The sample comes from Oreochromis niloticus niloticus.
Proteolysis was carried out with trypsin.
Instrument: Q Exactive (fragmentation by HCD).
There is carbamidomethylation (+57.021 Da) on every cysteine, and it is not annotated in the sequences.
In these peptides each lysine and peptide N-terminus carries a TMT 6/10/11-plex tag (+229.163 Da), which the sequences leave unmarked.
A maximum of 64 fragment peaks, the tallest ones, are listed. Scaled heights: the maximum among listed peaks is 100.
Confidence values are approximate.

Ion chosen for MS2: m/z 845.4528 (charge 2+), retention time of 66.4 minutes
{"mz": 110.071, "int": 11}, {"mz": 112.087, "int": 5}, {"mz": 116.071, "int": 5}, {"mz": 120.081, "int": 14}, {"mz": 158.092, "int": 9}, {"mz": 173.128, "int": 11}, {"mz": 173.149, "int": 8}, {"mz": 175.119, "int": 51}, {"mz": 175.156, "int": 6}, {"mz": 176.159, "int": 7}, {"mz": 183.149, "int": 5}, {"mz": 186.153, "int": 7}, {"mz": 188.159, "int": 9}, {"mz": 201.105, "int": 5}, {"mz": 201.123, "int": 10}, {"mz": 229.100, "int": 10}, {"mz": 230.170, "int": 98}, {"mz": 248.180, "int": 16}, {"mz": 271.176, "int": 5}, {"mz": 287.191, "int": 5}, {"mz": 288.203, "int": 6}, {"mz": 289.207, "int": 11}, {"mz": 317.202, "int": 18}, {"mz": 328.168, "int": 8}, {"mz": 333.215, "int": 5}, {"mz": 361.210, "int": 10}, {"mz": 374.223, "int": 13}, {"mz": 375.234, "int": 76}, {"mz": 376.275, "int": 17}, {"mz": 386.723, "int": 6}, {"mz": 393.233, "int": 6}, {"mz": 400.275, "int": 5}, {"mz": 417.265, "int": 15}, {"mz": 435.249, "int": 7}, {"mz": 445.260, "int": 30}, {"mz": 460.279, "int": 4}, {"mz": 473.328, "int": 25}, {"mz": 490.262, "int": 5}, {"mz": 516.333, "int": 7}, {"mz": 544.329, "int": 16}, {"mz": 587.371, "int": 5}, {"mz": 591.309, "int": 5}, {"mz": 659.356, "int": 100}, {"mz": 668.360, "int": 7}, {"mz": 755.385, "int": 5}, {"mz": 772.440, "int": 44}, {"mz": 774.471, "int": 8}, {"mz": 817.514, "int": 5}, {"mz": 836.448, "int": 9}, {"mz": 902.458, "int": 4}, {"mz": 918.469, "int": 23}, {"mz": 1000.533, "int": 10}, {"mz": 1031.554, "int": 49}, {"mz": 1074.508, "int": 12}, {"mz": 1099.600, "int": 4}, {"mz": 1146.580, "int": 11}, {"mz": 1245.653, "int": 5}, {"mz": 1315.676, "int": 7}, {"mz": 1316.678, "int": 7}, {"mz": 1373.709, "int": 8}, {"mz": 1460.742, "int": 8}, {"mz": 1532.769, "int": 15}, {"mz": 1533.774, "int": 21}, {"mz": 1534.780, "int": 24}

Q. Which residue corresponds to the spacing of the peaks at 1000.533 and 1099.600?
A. A gap of 99.067 fits valine (V), residue mass 99.068.

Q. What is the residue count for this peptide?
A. Peptide length = 14 residues.

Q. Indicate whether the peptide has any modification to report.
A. Negative.

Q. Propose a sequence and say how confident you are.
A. SGAVDLPMVTDSIR (0.99)

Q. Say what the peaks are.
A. b5 at 659.356, intact tag at 230.170, y3 at 375.234, y1 at 175.119, y9 at 1031.554, b6 at 772.440, b3 at 445.260, y8 at 918.469, b1 at 317.202, b4 at 544.329, a3 at 417.265, b2 at 374.223, int(VT-CO) at 173.128, a1 at 289.207, y10 at 1146.580, b8 at 1000.533, int(PM) at 229.100, int(VT) at 201.123, y1-NH3 at 158.092, precursor-H2O^2 at 836.448, y13 at 1373.709, int(PMV) at 328.168, a4 at 516.333, b11 at 1315.676, y12 at 1316.678, y2 at 288.203, y11 at 1245.653, y2-NH3 at 271.176, imm R-NH3 at 112.087, int(PM-CO) at 201.105, y5 at 591.309, y4 at 490.262, b9 at 1099.600

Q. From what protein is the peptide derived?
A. Caldesmon 1b (I3KJ24), residues 334 to 347.